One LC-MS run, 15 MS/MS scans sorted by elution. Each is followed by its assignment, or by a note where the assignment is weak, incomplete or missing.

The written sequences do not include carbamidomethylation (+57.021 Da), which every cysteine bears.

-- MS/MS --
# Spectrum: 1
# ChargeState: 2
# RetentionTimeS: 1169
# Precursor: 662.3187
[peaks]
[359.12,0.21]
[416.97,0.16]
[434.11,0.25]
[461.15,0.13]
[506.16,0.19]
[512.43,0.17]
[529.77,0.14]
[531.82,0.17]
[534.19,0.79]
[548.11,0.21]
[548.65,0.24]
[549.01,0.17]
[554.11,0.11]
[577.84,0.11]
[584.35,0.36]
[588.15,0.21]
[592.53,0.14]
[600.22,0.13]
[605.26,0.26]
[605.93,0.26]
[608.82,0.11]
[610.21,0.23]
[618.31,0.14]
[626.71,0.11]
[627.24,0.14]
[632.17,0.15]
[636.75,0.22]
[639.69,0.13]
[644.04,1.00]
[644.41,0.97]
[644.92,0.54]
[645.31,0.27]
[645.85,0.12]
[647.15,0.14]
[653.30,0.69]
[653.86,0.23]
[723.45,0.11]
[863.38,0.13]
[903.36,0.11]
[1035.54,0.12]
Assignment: GGSSSYNSPKPSR 0.99
Modified residues: none; Elemental formula: C54H86N18O21; Monoisotopic mass: 1322.6215 Da
Annotated peaks:
359.12: y3 +PSR
584.35: y5 +PK
1035.54: y9
605.26: y11^2 +SS

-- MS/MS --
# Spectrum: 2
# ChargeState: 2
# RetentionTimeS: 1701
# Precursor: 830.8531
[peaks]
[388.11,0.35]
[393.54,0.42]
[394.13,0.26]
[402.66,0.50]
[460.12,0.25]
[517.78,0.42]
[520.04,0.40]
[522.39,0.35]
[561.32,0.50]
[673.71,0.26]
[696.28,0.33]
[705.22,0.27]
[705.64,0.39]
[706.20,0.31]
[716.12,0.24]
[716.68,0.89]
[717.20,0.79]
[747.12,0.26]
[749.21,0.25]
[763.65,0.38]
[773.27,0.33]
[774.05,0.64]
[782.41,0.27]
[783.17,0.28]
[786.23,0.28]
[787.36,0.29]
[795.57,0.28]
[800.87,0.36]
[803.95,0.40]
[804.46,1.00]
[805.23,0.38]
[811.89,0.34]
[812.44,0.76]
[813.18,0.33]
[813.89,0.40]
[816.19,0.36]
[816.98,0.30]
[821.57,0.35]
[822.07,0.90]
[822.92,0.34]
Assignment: SYGGFDDDQRGSNSR 0.90
Modified residues: none; Elemental formula: C66H97N23O28; Monoisotopic mass: 1659.6873 Da
Annotated peaks:
520.04: y5
804.46: y7 +QR
402.66: y7^2
460.12: y8^2 +D
517.78: y9^2 +D
705.64: y13^2
786.23: y7-H2O
787.36: y14^2 or y7-NH3
822.07: precursor-H2O^2

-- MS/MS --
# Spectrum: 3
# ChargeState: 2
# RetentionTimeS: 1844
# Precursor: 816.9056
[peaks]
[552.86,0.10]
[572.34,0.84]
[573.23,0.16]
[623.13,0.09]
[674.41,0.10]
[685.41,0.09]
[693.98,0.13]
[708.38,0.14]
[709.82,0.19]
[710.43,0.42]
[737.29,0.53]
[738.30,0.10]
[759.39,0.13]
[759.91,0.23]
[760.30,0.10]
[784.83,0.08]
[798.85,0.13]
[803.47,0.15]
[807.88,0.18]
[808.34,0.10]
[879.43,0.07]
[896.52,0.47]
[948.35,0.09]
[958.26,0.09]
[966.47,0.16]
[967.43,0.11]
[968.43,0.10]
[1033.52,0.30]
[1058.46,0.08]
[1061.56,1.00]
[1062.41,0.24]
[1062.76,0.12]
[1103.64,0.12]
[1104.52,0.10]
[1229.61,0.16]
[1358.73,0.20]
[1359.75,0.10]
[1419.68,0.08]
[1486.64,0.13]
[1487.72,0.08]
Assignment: SRDYTNPNLPAEQK 0.99
Modified residues: none; Elemental formula: C69H109N21O25; Monoisotopic mass: 1631.7903 Da
Annotated peaks:
572.34: y5
685.41: y6 +L
896.52: y8 +PN
737.29: b6
948.35: b8 +PN
1061.56: b9 +L
1229.61: b11 +PA
1358.73: b12 +E
1486.64: b13 +Q
879.43: y8-NH3
1033.52: a9
807.88: precursor-H2O^2
573.23: y5 M+1
738.30: b6 M+1
1062.41: b9 M+1
1359.75: b12 M+1
1487.72: b13 M+1

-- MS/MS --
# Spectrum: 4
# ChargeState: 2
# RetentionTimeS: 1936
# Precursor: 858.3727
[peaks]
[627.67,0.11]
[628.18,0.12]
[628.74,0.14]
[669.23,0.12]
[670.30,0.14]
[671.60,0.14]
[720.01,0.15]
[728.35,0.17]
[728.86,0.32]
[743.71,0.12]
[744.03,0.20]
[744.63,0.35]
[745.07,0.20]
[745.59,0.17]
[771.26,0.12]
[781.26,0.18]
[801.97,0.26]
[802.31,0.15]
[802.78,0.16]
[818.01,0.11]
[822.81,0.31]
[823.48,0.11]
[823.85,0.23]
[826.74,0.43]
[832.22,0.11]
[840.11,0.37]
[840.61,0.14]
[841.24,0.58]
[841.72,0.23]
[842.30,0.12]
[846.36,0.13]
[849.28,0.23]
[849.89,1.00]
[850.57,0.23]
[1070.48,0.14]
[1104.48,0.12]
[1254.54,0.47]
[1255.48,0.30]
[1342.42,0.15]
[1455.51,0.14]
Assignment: IFNSPSSSDSEDSSTR 0.90
Modified residues: none; Elemental formula: C68H106N20O32; Monoisotopic mass: 1714.7282 Da
Annotated peaks:
781.26: y7
1070.48: y10 +SSD
1254.54: y12 +PS
627.67: y12^2
671.60: y13^2 +S
1455.51: y14 +N
728.35: y14^2
801.97: y15^2 +F
849.28: precursor-H2O^2
1255.48: y12 M+1

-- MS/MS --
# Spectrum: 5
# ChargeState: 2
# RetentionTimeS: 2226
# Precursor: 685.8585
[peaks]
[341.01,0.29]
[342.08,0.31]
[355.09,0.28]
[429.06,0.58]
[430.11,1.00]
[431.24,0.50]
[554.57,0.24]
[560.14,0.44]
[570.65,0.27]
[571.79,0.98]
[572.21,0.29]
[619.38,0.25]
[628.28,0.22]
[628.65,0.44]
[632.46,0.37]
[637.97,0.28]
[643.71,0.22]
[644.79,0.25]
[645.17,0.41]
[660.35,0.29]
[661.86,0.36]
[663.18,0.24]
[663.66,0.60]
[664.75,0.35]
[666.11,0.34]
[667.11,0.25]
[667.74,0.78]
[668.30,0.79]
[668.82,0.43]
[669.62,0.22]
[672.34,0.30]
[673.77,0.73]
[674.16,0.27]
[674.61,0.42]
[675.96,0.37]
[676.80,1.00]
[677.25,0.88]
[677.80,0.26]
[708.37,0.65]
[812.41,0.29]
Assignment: YGLNQSPPVNPKG 0.60; none of these 0.40
Annotated peaks:
708.37: y7
663.18: b6
676.80: precursor-H2O^2

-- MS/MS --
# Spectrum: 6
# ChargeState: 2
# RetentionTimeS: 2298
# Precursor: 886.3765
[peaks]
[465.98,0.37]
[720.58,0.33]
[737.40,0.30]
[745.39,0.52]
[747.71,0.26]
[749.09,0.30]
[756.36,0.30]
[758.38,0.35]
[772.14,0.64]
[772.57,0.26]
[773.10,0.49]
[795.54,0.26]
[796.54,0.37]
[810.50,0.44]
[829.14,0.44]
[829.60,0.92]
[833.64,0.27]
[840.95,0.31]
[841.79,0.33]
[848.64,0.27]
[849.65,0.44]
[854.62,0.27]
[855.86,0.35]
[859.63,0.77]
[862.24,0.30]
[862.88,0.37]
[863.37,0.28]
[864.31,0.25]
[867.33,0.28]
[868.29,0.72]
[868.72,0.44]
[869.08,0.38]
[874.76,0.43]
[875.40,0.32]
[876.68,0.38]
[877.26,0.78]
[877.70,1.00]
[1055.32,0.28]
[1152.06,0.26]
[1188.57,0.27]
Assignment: EALEGHCIYDGGYCK 0.60; none of these 0.40
Annotated peaks:
862.24: y7
1188.57: b10
1055.32: b9-H2O
877.70: precursor-H2O^2

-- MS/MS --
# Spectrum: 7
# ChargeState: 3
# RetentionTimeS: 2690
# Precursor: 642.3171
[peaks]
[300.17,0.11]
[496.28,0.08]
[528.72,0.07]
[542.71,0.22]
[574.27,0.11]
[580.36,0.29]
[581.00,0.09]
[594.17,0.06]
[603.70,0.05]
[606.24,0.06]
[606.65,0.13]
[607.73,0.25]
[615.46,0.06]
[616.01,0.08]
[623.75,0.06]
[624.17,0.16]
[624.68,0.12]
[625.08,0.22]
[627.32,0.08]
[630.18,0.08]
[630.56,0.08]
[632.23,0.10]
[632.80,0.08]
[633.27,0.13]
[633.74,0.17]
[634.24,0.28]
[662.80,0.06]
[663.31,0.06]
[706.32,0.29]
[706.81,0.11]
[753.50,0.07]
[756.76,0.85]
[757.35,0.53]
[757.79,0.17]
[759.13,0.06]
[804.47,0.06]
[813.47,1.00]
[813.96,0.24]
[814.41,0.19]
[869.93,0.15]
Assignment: DAIITSYRDHCTFIGR 0.90
Modified residues: only the fixed ones; Elemental formula: C83H129N25O26S; Monoisotopic mass: 1923.9261 Da
Annotated peaks:
753.50: y6
662.80: y10^2
706.32: y11^2 +S
756.76: y12^2 +T
813.47: y13^2 +I
542.71: y13^3
869.93: y14^2 +I
300.17: b3 +DAI
804.47: y13-H2O^2
496.28: b5-H2O

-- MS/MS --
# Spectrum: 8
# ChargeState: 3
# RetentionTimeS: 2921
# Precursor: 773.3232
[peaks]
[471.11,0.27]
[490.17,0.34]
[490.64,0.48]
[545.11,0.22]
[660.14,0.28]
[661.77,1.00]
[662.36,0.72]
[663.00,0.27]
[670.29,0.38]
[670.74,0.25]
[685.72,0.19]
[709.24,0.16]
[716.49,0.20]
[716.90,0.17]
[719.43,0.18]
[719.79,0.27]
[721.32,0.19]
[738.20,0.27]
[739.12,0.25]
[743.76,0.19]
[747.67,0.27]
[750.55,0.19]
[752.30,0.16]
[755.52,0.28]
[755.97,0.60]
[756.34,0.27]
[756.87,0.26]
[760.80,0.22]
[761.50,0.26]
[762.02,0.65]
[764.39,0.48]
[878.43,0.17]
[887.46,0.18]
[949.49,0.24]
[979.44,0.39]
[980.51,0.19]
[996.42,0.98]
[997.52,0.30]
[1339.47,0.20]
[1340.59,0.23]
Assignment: AHAEDDELDPMDPSSYSDAPR 0.90
Modified residues: none; Elemental formula: C95H140N26O40S; Monoisotopic mass: 2316.9441 Da
Annotated peaks:
545.11: y5
979.44: y9
490.64: y9^2
661.77: y12^2 +PMD
719.79: y13^2 +D
996.42: b9
1339.47: b12 +PMD
670.29: b12^2
762.02: b14^2 +PS
887.46: b16^2 +SY
878.43: b16-H2O^2
980.51: y9 M+1
997.52: b9 M+1

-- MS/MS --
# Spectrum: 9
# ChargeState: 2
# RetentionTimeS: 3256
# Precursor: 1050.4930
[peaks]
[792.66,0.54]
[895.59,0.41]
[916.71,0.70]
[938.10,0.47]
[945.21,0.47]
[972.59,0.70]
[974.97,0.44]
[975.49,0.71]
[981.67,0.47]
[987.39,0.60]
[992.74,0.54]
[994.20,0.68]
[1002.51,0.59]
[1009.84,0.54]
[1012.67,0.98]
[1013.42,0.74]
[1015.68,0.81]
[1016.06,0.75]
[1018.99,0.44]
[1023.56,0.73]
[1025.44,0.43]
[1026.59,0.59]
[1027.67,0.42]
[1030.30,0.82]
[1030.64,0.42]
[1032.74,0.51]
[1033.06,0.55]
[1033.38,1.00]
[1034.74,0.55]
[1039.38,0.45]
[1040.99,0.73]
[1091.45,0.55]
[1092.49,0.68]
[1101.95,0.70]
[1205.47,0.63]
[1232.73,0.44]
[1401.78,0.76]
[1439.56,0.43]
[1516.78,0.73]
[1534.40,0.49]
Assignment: LNNLEDPVNPMAIQCDEK 0.90
Modified residues: only the fixed ones; Elemental formula: C87H142N24O32S2; Monoisotopic mass: 2098.9663 Da
Annotated peaks:
1091.45: y9
1205.47: y10 +N
1401.78: y12 +PV
1516.78: y13 +D
895.59: b8
994.20: y17^2 or y8

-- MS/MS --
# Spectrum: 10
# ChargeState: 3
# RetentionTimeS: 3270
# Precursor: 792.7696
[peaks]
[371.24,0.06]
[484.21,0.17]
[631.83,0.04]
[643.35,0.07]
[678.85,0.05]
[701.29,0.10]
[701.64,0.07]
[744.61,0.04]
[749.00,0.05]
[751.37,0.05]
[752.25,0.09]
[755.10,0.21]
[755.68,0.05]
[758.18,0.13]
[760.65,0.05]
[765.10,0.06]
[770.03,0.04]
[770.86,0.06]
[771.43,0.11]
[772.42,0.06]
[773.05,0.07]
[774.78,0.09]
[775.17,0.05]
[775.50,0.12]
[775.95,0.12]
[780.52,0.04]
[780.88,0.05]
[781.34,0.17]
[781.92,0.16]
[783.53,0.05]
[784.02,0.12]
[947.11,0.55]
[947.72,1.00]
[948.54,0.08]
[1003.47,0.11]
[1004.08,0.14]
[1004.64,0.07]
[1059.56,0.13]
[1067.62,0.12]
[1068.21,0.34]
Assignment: NQQLPGSAVDIKSEINPVLTPR 0.60; none of these 0.40
Annotated peaks:
947.11: y18^2
631.83: y18^3
1003.47: y19^2 +L
1067.62: y20^2 +Q
755.10: y21^3 +Q
371.24: b3 +NQQ
484.21: b4 +L
781.92: b15-H2O^2 or y14-H2O^2

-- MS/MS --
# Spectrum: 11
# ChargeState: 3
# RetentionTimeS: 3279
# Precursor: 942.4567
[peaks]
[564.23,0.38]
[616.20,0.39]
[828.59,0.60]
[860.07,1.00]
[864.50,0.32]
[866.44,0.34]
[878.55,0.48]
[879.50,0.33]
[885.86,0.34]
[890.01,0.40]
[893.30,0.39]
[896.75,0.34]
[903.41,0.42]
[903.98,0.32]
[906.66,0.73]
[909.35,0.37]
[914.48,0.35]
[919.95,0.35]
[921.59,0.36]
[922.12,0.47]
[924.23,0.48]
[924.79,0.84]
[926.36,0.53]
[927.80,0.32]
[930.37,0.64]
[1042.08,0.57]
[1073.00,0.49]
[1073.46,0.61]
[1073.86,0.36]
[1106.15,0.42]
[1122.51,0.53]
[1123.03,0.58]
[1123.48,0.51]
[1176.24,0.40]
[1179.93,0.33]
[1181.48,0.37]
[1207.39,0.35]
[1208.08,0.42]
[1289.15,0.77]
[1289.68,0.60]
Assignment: FTYGLVMEEITTRDESSHIAANGQR 0.90
Modified residues: none; Elemental formula: C120H189N35O42S; Monoisotopic mass: 2824.3450 Da
Annotated peaks:
616.20: y6
866.44: y8 +HI
878.55: y16^2
1073.46: y19^2 +MEE
1123.03: y20^2 +V
1208.08: y22^2 +GL
1289.15: y23^2 +Y
860.07: y23^3

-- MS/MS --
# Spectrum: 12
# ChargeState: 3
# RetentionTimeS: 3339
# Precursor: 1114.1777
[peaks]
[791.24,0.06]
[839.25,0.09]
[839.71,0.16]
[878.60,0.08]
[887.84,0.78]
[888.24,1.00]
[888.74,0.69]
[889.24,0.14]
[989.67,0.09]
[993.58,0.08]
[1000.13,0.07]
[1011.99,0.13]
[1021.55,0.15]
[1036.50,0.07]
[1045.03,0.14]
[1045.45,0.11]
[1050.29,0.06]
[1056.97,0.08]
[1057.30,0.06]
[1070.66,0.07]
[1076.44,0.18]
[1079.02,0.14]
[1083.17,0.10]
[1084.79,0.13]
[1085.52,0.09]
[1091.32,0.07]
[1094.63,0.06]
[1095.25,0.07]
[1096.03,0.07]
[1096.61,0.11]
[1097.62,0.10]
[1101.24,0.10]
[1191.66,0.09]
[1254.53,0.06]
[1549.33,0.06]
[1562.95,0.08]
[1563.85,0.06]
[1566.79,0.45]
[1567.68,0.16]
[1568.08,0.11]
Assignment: AIYEQYGEEGLNQAPPPGAGGGYPGGSDAGASFR 0.60; none of these 0.40
Annotated peaks:
1021.55: y11
791.24: y18^2
839.71: y19^2 +P
888.24: y20^2 +P
1101.24: y24^2
1566.79: b14
993.58: b19^2
1079.02: b22^2 +GGG
1567.68: b14 M+1

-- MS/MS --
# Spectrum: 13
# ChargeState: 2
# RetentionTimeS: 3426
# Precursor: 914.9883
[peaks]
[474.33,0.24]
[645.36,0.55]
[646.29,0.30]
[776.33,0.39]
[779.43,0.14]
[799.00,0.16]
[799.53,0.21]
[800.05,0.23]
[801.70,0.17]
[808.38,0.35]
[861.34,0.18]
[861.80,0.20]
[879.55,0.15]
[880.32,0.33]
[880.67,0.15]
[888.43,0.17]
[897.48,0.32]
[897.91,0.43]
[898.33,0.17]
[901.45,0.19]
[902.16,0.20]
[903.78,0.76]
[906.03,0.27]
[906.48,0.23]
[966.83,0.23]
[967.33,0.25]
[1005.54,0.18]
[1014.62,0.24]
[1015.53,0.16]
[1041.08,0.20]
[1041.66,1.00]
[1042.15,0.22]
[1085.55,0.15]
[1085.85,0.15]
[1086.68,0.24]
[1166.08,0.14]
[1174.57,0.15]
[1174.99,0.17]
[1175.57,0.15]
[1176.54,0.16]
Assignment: TLTENGQAVDLNVVLDK 0.90
Modified residues: none; Elemental formula: C78H133N21O29; Monoisotopic mass: 1827.9578 Da
Annotated peaks:
474.33: y4
1014.62: y9
1085.55: y10 +A
808.38: y15^2
906.03: precursor-H2O^2
1015.53: y9 M+1

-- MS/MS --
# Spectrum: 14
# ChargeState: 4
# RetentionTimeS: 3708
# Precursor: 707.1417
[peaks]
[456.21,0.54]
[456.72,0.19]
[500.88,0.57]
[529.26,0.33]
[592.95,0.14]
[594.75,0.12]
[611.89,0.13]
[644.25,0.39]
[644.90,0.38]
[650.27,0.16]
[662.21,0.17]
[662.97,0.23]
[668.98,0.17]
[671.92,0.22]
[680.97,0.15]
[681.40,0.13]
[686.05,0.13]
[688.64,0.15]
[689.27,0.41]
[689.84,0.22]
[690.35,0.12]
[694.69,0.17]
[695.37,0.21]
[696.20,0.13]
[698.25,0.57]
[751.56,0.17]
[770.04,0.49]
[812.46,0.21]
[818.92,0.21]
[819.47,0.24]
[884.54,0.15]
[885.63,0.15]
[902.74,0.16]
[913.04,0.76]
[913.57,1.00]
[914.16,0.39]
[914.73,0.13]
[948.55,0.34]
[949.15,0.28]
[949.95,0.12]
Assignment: PVLGFGTAASPLPEPTM[Oxidation]LKETVIEAIK 0.60; none of these 0.40
Annotated peaks:
695.37: y19^3

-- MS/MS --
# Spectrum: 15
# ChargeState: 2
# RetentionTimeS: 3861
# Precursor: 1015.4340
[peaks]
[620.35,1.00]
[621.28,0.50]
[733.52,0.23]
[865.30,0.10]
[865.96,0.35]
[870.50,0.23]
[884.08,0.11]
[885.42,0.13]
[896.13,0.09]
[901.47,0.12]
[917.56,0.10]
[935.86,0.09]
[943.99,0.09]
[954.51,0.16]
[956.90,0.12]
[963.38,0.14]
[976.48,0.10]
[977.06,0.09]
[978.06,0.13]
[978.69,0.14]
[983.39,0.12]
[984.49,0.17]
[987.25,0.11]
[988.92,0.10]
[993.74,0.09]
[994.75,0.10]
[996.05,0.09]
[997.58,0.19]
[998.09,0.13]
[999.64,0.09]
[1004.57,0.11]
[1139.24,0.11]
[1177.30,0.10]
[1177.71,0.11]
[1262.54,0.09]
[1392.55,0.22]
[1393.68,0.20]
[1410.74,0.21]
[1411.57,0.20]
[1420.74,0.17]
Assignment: SCDFTGTDYSYLPFGSGR 0.90
Modified residues: only the fixed ones; Elemental formula: C89H124N22O31S; Monoisotopic mass: 2028.8524 Da
Annotated peaks:
620.35: y6
733.52: y7 +L
983.39: y9 +SY
1410.74: b12
1392.55: b12-H2O
621.28: y6 M+1
1393.68: b12-H2O M+1
1411.57: b12 M+1

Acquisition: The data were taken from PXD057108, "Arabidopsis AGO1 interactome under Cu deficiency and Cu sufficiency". Sample species: Arabidopsis thaliana. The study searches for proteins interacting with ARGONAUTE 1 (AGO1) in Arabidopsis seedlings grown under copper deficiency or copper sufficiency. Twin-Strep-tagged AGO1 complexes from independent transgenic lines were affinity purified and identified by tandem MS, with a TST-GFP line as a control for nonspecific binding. The sample: strain: Col-0; material: seedlings; time: 12 days growth; extract: Strep-Tactin affinity purification of TST-AGO1 complexes. Digested with trypsin. Fragment spectra were generated by CID and measured on Orbitrap Fusion. Fragment masses are of low resolution, good to about 0.5 m/z.